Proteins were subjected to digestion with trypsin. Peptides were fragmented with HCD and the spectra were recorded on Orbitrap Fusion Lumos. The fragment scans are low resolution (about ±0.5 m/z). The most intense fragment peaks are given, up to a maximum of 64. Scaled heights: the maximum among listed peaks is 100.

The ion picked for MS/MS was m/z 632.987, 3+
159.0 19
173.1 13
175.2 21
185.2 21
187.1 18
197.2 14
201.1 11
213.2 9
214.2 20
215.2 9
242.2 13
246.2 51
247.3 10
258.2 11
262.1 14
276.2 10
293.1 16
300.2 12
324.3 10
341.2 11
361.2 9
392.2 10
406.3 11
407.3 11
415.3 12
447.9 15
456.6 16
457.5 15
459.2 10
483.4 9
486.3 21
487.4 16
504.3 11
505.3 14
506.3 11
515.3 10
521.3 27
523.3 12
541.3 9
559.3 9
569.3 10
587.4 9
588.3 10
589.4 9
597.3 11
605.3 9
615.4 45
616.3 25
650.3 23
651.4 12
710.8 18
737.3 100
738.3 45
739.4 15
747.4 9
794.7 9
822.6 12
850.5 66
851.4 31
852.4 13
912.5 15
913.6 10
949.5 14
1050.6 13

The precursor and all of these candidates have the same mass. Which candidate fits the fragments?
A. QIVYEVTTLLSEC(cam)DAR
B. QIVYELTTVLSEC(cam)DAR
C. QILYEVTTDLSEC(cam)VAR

B
b and y ions with a match: 10 for A, 12 for B and 8 for C.

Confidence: 99%
Marked peaks: 175.2 [y1]; 214.2 [a2]; 242.2 [b2]; 246.2 [y2]; 324.3 [b3-NH3]; 341.2 [b3]; 361.2 [y3]; 486.3 [b4-H2O]; 504.3 [b4]; 521.3 [y4]; 615.4 [b5-H2O or b11-H2O^2]; 650.3 [y5]; 651.4 [y5 13C]; 737.3 [y6]; 738.3 [y6 13C]; 850.5 [y7]; 851.4 [y7 13C]; 949.5 [y8]; 1050.6 [y9]